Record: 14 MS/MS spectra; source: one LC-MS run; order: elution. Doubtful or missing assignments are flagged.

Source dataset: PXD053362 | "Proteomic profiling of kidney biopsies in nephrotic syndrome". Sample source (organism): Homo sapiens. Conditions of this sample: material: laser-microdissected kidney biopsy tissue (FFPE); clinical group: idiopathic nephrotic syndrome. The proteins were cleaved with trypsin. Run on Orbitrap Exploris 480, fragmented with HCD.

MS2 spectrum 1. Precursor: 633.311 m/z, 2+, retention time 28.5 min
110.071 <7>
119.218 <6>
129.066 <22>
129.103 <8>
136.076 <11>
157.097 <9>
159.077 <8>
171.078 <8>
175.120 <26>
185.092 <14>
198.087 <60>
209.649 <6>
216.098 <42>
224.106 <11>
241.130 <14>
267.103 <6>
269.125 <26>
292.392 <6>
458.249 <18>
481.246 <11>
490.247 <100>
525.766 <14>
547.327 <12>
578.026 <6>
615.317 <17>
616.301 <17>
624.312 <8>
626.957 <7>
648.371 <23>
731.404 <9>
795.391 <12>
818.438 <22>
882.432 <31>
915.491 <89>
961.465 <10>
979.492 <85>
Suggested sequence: GASAPSM(ox)TSATLR (confidence 99%)
Bonds covered: 8 of 12
Source protein: Aldo-keto reductase family 7 member A3 (AKR7A3, O95154)
Neutral mass: 1264.607 Da
Ion assignments:
110.071 <7> (?)
119.218 <6> (?)
129.066 <22> (b2)
129.103 <8> (?)
136.076 <11> (?)
157.097 <9> (internal PS-CO)
159.077 <8> (internal AS)
171.078 <8> (?)
175.120 <26> (y1)
185.092 <14> (internal PS)
198.087 <60> (b3-H2O)
209.649 <6> (?)
216.098 <42> (b3)
224.106 <11> (?)
241.130 <14> (?)
267.103 <6> (?)
269.125 <26> (b4-H2O)
292.392 <6> (?)
458.249 <18> (y9-CH4SO²⁺)
481.246 <11> (y9-H2O²⁺)
490.247 <100> (y9²⁺)
525.766 <14> (y10²⁺)
547.327 <12> (y5)
578.026 <6> (?)
615.317 <17> (?)
616.301 <17> (?)
624.312 <8> (precursor-H2O²⁺)
626.957 <7> (?)
648.371 <23> (y6)
731.404 <9> (y7-CH4SO)
795.391 <12> (y7)
818.438 <22> (y8-CH4SO)
882.432 <31> (y8)
915.491 <89> (y9-CH4SO)
961.465 <10> (y9-H2O)
979.492 <85> (y9)

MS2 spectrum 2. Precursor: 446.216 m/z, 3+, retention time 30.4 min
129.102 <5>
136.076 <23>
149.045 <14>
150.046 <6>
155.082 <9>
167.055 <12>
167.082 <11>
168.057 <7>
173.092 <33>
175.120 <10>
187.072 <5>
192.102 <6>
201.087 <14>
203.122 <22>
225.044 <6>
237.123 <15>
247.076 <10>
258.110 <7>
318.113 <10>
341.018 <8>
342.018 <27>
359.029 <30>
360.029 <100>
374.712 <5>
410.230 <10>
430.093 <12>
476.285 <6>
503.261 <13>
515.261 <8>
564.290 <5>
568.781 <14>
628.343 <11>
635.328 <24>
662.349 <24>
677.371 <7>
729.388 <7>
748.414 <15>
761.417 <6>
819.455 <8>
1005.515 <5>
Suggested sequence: AEMDAAIASC(cam)K(me)R (confidence 85%)
Bonds covered: 7 of 11
Source protein: Methylmalonate-semialdehyde/malonate-semialdehyde dehydrogenase [acylating], mitochondrial (ALDH6A1, Q02252)
Neutral mass: 1335.626 Da
Ion assignments:
129.102 <5> (?)
136.076 <23> (?)
149.045 <14> (?)
150.046 <6> (?)
155.082 <9> (?)
167.055 <12> (?)
167.082 <11> (?)
168.057 <7> (?)
173.092 <33> (a2)
175.120 <10> (y1)
187.072 <5> (?)
192.102 <6> (?)
201.087 <14> (b2)
203.122 <22> (?)
225.044 <6> (?)
237.123 <15> (?)
247.076 <10> (?)
258.110 <7> (internal DAA)
318.113 <10> (internal MDA)
341.018 <8> (?)
342.018 <27> (?)
359.029 <30> (?)
360.029 <100> (?)
374.712 <5> (y6²⁺)
410.230 <10> (y7²⁺)
430.093 <12> (?)
476.285 <6> (?)
503.261 <13> (y9²⁺)
515.261 <8> (?)
564.290 <5> (y4)
568.781 <14> (y10²⁺)
628.343 <11> (?)
635.328 <24> (y5)
662.349 <24> (?)
677.371 <7> (?)
729.388 <7> (?)
748.414 <15> (y6)
761.417 <6> (?)
819.455 <8> (y7)
1005.515 <5> (y9)

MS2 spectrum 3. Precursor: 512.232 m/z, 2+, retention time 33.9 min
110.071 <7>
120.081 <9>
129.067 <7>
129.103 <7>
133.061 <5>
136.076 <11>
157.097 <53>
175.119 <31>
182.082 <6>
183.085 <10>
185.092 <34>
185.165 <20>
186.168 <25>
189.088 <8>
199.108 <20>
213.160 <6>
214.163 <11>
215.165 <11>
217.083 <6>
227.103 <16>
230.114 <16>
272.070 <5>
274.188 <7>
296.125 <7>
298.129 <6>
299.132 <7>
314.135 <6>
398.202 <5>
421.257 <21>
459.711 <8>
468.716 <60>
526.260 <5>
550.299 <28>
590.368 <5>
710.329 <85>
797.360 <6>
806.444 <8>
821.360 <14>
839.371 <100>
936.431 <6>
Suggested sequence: SPEC(cam)EFVR (confidence 99%)
Bonds covered: 7 of 7
Source protein: Argininosuccinate synthase (ASS1, P00966)
Neutral mass: 1022.449 Da
Ion assignments:
110.071 <7> (?)
120.081 <9> (imm. F)
129.067 <7> (?)
129.103 <7> (?)
133.061 <5> (?)
136.076 <11> (?)
157.097 <53> (a2)
175.119 <31> (y1)
182.082 <6> (?)
183.085 <10> (?)
185.092 <34> (b2)
185.165 <20> (?)
186.168 <25> (?)
189.088 <8> (?)
199.108 <20> (internal PE-CO)
213.160 <6> (?)
214.163 <11> (?)
215.165 <11> (?)
217.083 <6> (?)
227.103 <16> (internal PE)
230.114 <16> (?)
272.070 <5> (?)
274.188 <7> (y2)
296.125 <7> (b3-H2O)
298.129 <6> (?)
299.132 <7> (?)
314.135 <6> (b3)
398.202 <5> (?)
421.257 <21> (y3)
459.711 <8> (y7-H2O²⁺)
468.716 <60> (y7²⁺)
526.260 <5> (?)
550.299 <28> (y4)
590.368 <5> (?)
710.329 <85> (y5)
797.360 <6> (?)
806.444 <8> (?)
821.360 <14> (y6-H2O)
839.371 <100> (y6)
936.431 <6> (y7)

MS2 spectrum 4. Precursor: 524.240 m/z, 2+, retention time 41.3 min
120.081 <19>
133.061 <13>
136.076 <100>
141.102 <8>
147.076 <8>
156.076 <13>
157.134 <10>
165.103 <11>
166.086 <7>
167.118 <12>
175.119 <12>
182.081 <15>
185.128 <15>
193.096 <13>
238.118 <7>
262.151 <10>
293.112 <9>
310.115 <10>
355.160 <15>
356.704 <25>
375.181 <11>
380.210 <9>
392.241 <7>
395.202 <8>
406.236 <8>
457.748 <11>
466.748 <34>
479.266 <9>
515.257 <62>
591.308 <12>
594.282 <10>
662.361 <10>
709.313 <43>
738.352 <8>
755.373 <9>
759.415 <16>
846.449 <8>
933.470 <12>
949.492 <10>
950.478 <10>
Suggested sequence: unidentified
Neutral mass: 1046.465 Da

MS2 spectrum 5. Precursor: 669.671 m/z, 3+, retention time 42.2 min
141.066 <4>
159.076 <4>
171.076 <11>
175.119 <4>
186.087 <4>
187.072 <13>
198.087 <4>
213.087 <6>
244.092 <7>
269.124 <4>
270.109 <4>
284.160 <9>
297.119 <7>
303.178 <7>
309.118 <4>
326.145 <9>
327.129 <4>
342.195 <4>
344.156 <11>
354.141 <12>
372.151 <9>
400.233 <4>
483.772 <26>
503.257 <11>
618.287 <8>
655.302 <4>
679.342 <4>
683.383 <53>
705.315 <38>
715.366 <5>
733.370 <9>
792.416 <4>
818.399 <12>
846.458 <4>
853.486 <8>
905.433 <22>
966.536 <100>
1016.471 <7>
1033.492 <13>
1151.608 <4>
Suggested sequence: K(hex)QISNLQQSISDAEQR (confidence 90%)
Bonds covered: 10 of 15
Source protein: Keratin, type II cytoskeletal 1 (KRT1, P04264)
Neutral mass: 2005.991 Da
Ion assignments:
141.066 <4> (?)
159.076 <4> (?)
171.076 <11> (?)
175.119 <4> (y1)
186.087 <4> (?)
187.072 <13> (?)
198.087 <4> (?)
213.087 <6> (?)
244.092 <7> (?)
269.124 <4> (?)
270.109 <4> (?)
284.160 <9> (?)
297.119 <7> (?)
303.178 <7> (y2)
309.118 <4> (?)
326.145 <9> (?)
327.129 <4> (?)
342.195 <4> (?)
344.156 <11> (y6-H2O²⁺)
354.141 <12> (?)
372.151 <9> (?)
400.233 <4> (?)
483.772 <26> (?)
503.257 <11> (y4)
618.287 <8> (y5)
655.302 <4> (?)
679.342 <4> (?)
683.383 <53> (?)
705.315 <38> (y6)
715.366 <5> (b5-H2O)
733.370 <9> (b5)
792.416 <4> (?)
818.399 <12> (y7)
846.458 <4> (b6)
853.486 <8> (?)
905.433 <22> (y8)
966.536 <100> (?)
1016.471 <7> (y9-NH3)
1033.492 <13> (y9)
1151.608 <4> (?)

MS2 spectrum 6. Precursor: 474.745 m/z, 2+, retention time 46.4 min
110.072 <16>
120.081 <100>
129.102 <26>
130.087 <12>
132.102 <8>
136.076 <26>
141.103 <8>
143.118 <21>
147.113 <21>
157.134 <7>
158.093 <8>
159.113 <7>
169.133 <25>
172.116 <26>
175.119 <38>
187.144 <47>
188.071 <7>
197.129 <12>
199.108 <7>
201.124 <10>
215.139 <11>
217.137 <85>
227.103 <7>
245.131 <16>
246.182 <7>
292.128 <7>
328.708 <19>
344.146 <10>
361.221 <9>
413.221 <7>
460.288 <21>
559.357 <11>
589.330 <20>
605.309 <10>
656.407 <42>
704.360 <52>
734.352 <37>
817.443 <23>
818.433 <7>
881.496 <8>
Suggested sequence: MLDDIVSR (confidence 99%)
Bonds covered: 5 of 7
Source protein: Far upstream element-binding protein 2 (KHSRP, Q92945)
Neutral mass: 947.475 Da
Ion assignments:
110.072 <16> (?)
120.081 <100> (?)
129.102 <26> (?)
130.087 <12> (?)
132.102 <8> (?)
136.076 <26> (?)
141.103 <8> (?)
143.118 <21> (?)
147.113 <21> (?)
157.134 <7> (?)
158.093 <8> (y1-NH3)
159.113 <7> (?)
169.133 <25> (?)
172.116 <26> (?)
175.119 <38> (y1)
187.144 <47> (?)
188.071 <7> (?)
197.129 <12> (?)
199.108 <7> (?)
201.124 <10> (?)
215.139 <11> (?)
217.137 <85> (a2)
227.103 <7> (?)
245.131 <16> (b2)
246.182 <7> (?)
292.128 <7> (?)
328.708 <19> (?)
344.146 <10> (internal LDD)
361.221 <9> (y3)
413.221 <7> (?)
460.288 <21> (?)
559.357 <11> (?)
589.330 <20> (y5)
605.309 <10> (?)
656.407 <42> (?)
704.360 <52> (y6)
734.352 <37> (?)
817.443 <23> (y7)
818.433 <7> (?)
881.496 <8> (?)

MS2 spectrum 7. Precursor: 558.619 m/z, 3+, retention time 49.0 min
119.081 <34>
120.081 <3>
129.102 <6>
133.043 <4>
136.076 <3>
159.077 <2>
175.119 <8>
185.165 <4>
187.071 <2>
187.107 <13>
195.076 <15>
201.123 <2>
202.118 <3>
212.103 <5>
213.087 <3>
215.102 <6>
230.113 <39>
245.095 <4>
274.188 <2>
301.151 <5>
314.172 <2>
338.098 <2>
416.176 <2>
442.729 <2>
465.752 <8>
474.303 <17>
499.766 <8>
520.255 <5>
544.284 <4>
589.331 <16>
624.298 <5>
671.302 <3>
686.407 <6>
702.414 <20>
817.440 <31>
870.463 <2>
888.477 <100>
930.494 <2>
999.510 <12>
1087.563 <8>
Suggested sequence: DVVIC(cam)PDASLEDAK(me)K (confidence 15%) / DVVIC(cam)PDASLE(me)DAKK (confidence 10%) / DVVIC(cam)PD(me)ASLEDAKK (confidence 5%) / DVVIC(cam)PDASLED(me)AKK (confidence 5%)
Neutral mass: 1672.835 Da
Ion assignments (top candidate):
119.081 <34> (?)
120.081 <3> (?)
129.102 <6> (y1-H2O)
133.043 <4> (imm. C(cam))
136.076 <3> (?)
159.077 <2> (?)
175.119 <8> (?)
185.165 <4> (?)
187.071 <2> (?)
187.107 <13> (a2)
195.076 <15> (?)
201.123 <2> (?)
202.118 <3> (?)
212.103 <5> (?)
213.087 <3> (?)
215.102 <6> (b2)
230.113 <39> (?)
245.095 <4> (?)
274.188 <2> (?)
301.151 <5> (?)
314.172 <2> (b3)
338.098 <2> (?)
416.176 <2> (?)
442.729 <2> (?)
465.752 <8> (?)
474.303 <17> (?)
499.766 <8> (?)
520.255 <5> (?)
544.284 <4> (y10²⁺)
589.331 <16> (?)
624.298 <5> (y11²⁺)
671.302 <3> (?)
686.407 <6> (?)
702.414 <20> (?)
817.440 <31> (?)
870.463 <2> (?)
888.477 <100> (?)
930.494 <2> (?)
999.510 <12> (?)
1087.563 <8> (y10)

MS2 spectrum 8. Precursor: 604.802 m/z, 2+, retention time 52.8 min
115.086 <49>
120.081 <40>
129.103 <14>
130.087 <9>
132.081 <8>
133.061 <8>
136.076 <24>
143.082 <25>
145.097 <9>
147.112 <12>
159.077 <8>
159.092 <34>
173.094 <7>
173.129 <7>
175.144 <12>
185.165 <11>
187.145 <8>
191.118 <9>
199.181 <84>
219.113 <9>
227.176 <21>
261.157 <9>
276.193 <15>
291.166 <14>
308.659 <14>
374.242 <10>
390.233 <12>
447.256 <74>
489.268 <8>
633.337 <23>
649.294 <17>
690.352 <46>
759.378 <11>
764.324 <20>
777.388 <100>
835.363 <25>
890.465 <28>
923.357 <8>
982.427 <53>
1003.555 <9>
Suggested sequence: IIFADC(cam)DLNK (confidence 99%)
Bonds covered: 8 of 9
Source protein: Cytosolic 10-formyltetrahydrofolate dehydrogenase (ALDH1L1, O75891)
Neutral mass: 1207.589 Da
Ion assignments:
115.086 <49> (?)
120.081 <40> (imm. F)
129.103 <14> (y1-H2O)
130.087 <9> (y1-NH3)
132.081 <8> (?)
133.061 <8> (?)
136.076 <24> (?)
143.082 <25> (?)
145.097 <9> (?)
147.112 <12> (y1)
159.077 <8> (?)
159.092 <34> (?)
173.094 <7> (?)
173.129 <7> (?)
175.144 <12> (?)
185.165 <11> (?)
187.145 <8> (?)
191.118 <9> (?)
199.181 <84> (a2)
219.113 <9> (?)
227.176 <21> (b2)
261.157 <9> (y2)
276.193 <15> (?)
291.166 <14> (?)
308.659 <14> (?)
374.242 <10> (b3)
390.233 <12> (?)
447.256 <74> (?)
489.268 <8> (y4)
633.337 <23> (?)
649.294 <17> (y5)
690.352 <46> (?)
759.378 <11> (?)
764.324 <20> (y6)
777.388 <100> (?)
835.363 <25> (b7)
890.465 <28> (?)
923.357 <8> (?)
982.427 <53> (y8)
1003.555 <9> (?)

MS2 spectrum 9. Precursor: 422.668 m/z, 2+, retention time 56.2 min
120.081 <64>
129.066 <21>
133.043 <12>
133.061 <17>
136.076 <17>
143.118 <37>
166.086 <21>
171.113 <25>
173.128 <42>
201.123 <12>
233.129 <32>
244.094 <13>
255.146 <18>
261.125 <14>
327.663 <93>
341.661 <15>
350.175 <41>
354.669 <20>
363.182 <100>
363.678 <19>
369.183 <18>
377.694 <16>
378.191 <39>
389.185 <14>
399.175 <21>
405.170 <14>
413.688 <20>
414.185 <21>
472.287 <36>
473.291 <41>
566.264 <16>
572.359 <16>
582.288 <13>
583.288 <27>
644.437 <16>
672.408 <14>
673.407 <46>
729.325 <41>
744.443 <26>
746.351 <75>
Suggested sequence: unassigned
Neutral mass: 843.321 Da

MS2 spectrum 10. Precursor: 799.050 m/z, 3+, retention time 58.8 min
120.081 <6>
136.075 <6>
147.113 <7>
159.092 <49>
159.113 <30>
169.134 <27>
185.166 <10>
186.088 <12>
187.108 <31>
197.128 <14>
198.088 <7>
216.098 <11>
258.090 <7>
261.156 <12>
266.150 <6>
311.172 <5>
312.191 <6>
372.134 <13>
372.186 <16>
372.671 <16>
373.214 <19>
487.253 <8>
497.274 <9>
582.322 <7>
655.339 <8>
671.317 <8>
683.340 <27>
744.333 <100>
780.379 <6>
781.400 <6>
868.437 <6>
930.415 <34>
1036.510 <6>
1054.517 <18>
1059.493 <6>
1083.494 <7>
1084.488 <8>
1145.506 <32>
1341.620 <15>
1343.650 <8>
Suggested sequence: SVGQPLTGQGEPVSQWPC(cam)NPEK (confidence 99%)
Bonds covered: 11 of 21
Source protein: Phosphoenolpyruvate carboxykinase [GTP], mitochondrial (PCK2, Q16822)
Neutral mass: 2394.128 Da
Ion assignments:
120.081 <6> (?)
136.075 <6> (?)
147.113 <7> (y1)
159.092 <49> (imm. W)
159.113 <30> (a2)
169.134 <27> (internal PV-CO)
185.166 <10> (?)
186.088 <12> (internal GQ)
187.108 <31> (b2)
197.128 <14> (internal PV)
198.088 <7> (internal SQ-H2O)
216.098 <11> (internal SQ)
258.090 <7> (internal PC(cam))
261.156 <12> (?)
266.150 <6> (?)
311.172 <5> (?)
312.191 <6> (internal PLT)
372.134 <13> (internal PC(cam)N)
372.186 <16> (b4)
372.671 <16> (y6²⁺)
373.214 <19> (y3)
487.253 <8> (y4)
497.274 <9> (internal PLTGQ)
582.322 <7> (b6)
655.339 <8> (?)
671.317 <8> (y11²⁺)
683.340 <27> (?)
744.333 <100> (y6)
780.379 <6> (?)
781.400 <6> (?)
868.437 <6> (b9)
930.415 <34> (y7)
1036.510 <6> (b11-H2O)
1054.517 <18> (b11)
1059.493 <6> (?)
1083.494 <7> (?)
1084.488 <8> (?)
1145.506 <32> (y9)
1341.620 <15> (y11)
1343.650 <8> (?)

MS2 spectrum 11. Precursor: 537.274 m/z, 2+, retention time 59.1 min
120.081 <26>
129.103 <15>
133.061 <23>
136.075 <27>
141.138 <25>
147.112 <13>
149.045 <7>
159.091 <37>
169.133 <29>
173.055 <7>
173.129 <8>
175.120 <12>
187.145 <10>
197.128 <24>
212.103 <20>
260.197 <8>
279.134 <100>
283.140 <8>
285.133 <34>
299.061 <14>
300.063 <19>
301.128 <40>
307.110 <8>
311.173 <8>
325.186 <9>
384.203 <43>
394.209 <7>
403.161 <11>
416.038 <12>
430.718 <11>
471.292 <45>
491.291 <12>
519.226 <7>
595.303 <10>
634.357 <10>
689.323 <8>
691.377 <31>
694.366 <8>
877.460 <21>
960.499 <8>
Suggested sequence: FHVPNVTPY (confidence 98%)
Bonds covered: 5 of 8
Source protein: Angiotensin-converting enzyme (ACE, P12821)
Neutral mass: 1072.533 Da
Ion assignments:
120.081 <26> (imm. F)
129.103 <15> (?)
133.061 <23> (?)
136.075 <27> (imm. Y)
141.138 <25> (?)
147.112 <13> (?)
149.045 <7> (?)
159.091 <37> (?)
169.133 <29> (?)
173.055 <7> (?)
173.129 <8> (?)
175.120 <12> (?)
187.145 <10> (?)
197.128 <24> (?)
212.103 <20> (?)
260.197 <8> (?)
279.134 <100> (y2)
283.140 <8> (?)
285.133 <34> (b2)
299.061 <14> (?)
300.063 <19> (?)
301.128 <40> (?)
307.110 <8> (?)
311.173 <8> (internal VPN)
325.186 <9> (?)
384.203 <43> (b3)
394.209 <7> (?)
403.161 <11> (?)
416.038 <12> (?)
430.718 <11> (?)
471.292 <45> (?)
491.291 <12> (?)
519.226 <7> (?)
595.303 <10> (b5)
634.357 <10> (?)
689.323 <8> (?)
691.377 <31> (?)
694.366 <8> (b6)
877.460 <21> (?)
960.499 <8> (?)

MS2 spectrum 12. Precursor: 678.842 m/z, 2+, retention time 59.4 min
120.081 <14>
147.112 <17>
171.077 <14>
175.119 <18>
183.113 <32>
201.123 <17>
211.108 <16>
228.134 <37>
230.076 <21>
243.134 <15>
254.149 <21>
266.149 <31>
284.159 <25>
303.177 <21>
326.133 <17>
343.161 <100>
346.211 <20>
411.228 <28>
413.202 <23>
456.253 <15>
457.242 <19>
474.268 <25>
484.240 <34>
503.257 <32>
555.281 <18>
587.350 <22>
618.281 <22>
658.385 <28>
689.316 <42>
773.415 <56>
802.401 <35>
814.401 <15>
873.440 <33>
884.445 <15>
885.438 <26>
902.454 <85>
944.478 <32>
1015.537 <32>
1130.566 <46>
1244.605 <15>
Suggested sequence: AS(-h2o)LETAIADAEQR (confidence 45%) / ASLET(-h2o)AIADAEQR (confidence 25%) / ASLE(-h2o)TAIADAEQR (confidence 15%)
Source protein: Keratin, type II cytoskeletal 74 (KRT74, Q7RTS7)
Neutral mass: 1355.669 Da
Ion assignments (top candidate):
120.081 <14> (?)
147.112 <17> (?)
171.077 <14> (?)
175.119 <18> (y1)
183.113 <32> (?)
201.123 <17> (?)
211.108 <16> (?)
228.134 <37> (?)
230.076 <21> (?)
243.134 <15> (?)
254.149 <21> (b3)
266.149 <31> (?)
284.159 <25> (?)
303.177 <21> (y2)
326.133 <17> (?)
343.161 <100> (?)
346.211 <20> (?)
411.228 <28> (?)
413.202 <23> (internal S(-h2o)LET)
456.253 <15> (?)
457.242 <19> (?)
474.268 <25> (?)
484.240 <34> (b5)
503.257 <32> (y4)
555.281 <18> (b6)
587.350 <22> (?)
618.281 <22> (y5)
658.385 <28> (?)
689.316 <42> (y6)
773.415 <56> (?)
802.401 <35> (y7)
814.401 <15> (?)
873.440 <33> (y8)
884.445 <15> (?)
885.438 <26> (?)
902.454 <85> (?)
944.478 <32> (?)
1015.537 <32> (?)
1130.566 <46> (?)
1244.605 <15> (?)

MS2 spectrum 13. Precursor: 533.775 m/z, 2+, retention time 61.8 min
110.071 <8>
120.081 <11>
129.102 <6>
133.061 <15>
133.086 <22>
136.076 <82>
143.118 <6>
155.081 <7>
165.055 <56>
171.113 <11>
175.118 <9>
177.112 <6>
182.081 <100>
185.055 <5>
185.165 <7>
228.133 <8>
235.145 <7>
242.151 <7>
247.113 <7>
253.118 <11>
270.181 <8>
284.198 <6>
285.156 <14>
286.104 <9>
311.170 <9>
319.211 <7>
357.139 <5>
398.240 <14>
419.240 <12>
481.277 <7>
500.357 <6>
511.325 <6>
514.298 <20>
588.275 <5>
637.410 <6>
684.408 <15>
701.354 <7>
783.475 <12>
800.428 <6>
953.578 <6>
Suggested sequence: IGVQLTDSAY (confidence 99%)
Bonds covered: 6 of 9
Source protein: Phosphoenolpyruvate carboxykinase [GTP], mitochondrial (PCK2, Q16822)
Neutral mass: 1065.535 Da
Ion assignments:
110.071 <8> (?)
120.081 <11> (?)
129.102 <6> (?)
133.061 <15> (?)
133.086 <22> (?)
136.076 <82> (imm. Y)
143.118 <6> (a2)
155.081 <7> (?)
165.055 <56> (?)
171.113 <11> (b2)
175.118 <9> (?)
177.112 <6> (?)
182.081 <100> (y1)
185.055 <5> (?)
185.165 <7> (?)
228.133 <8> (internal VQ)
235.145 <7> (?)
242.151 <7> (internal QL)
247.113 <7> (?)
253.118 <11> (y2)
270.181 <8> (b3)
284.198 <6> (?)
285.156 <14> (internal GVQ)
286.104 <9> (?)
311.170 <9> (?)
319.211 <7> (?)
357.139 <5> (?)
398.240 <14> (b4)
419.240 <12> (?)
481.277 <7> (?)
500.357 <6> (?)
511.325 <6> (b5)
514.298 <20> (?)
588.275 <5> (?)
637.410 <6> (?)
684.408 <15> (?)
701.354 <7> (?)
783.475 <12> (?)
800.428 <6> (?)
953.578 <6> (?)

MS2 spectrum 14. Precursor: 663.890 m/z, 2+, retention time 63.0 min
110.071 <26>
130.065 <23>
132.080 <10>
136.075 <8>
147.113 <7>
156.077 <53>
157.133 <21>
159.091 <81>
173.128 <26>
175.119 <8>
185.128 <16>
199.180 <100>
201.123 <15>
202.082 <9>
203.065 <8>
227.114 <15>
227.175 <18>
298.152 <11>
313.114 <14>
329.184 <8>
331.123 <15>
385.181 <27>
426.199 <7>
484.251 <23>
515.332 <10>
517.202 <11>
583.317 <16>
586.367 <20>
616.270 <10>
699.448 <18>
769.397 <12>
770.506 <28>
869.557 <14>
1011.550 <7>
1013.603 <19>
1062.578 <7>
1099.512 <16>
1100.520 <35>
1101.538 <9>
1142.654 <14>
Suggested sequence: ALEGSVAIAGAVIR (confidence 99%)
Bonds covered: 7 of 13
Neutral mass: 1325.765 Da
Ion assignments:
110.071 <26> (?)
130.065 <23> (?)
132.080 <10> (?)
136.075 <8> (?)
147.113 <7> (?)
156.077 <53> (?)
157.133 <21> (a2)
159.091 <81> (?)
173.128 <26> (?)
175.119 <8> (y1)
185.128 <16> (b2)
199.180 <100> (?)
201.123 <15> (?)
202.082 <9> (?)
203.065 <8> (?)
227.114 <15> (?)
227.175 <18> (?)
298.152 <11> (?)
313.114 <14> (?)
329.184 <8> (?)
331.123 <15> (?)
385.181 <27> (?)
426.199 <7> (?)
484.251 <23> (?)
515.332 <10> (y5)
517.202 <11> (?)
583.317 <16> (?)
586.367 <20> (y6)
616.270 <10> (?)
699.448 <18> (y7)
769.397 <12> (?)
770.506 <28> (?)
869.557 <14> (y9)
1011.550 <7> (?)
1013.603 <19> (y11)
1062.578 <7> (?)
1099.512 <16> (?)
1100.520 <35> (?)
1101.538 <9> (?)
1142.654 <14> (y12)